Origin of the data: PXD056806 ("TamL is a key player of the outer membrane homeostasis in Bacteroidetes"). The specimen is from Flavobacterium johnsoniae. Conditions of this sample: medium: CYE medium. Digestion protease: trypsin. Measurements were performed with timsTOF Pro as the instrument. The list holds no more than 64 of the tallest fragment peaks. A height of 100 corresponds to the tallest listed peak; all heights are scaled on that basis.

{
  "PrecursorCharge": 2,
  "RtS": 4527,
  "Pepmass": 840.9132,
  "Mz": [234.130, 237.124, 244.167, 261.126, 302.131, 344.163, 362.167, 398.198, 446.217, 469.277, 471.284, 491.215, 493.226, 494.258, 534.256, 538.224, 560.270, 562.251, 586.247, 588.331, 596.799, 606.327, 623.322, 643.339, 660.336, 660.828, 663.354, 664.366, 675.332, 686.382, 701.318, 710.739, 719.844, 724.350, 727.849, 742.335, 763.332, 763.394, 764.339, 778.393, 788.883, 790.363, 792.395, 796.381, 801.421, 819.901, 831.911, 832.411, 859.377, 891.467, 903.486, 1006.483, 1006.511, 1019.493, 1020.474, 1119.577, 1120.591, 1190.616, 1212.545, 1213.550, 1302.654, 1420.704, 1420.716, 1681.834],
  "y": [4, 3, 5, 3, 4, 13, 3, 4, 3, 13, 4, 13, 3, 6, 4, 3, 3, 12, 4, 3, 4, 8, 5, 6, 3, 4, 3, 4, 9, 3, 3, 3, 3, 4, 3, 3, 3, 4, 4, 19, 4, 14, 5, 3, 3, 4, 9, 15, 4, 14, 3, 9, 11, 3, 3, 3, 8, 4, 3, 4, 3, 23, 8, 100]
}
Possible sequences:
- PYTEALDIDGHPQPK, 99%
Molecular formula: C75H113N19O25 | Monoisotopic mass: 1679.8155 Da | Precursor error: -2.2 ppm | Matched intensity: 46% | Cleavages seen: 12 of 14 | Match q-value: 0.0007 | Protein's organism: Flavobacterium johnsoniae | Order taken from the database: P12-Q13, P14-K15
Ions assigned: 1420.704 [y13], 778.393 [y7], 832.411 [parent-NH3 2+], 790.363 [b7], 891.467 [y8], 469.277 [y4], 344.163 [b3-H2O], 491.215 [b4], 562.251 [b5], 831.911 [parent-H2O 2+], 675.332 [b6], 1006.483 [y9], 606.327 [y5], 792.395 [y14 2+], 244.167 [y2], 1213.550 [b11 M+1], 534.256 [a5], 1190.616 [y11], 1119.577 [y10], 261.126 [b2], 660.336 [y12 2+], 1212.545 [b11], 663.354 [y6], 362.167 [b3], 1302.654 [y12-NH3]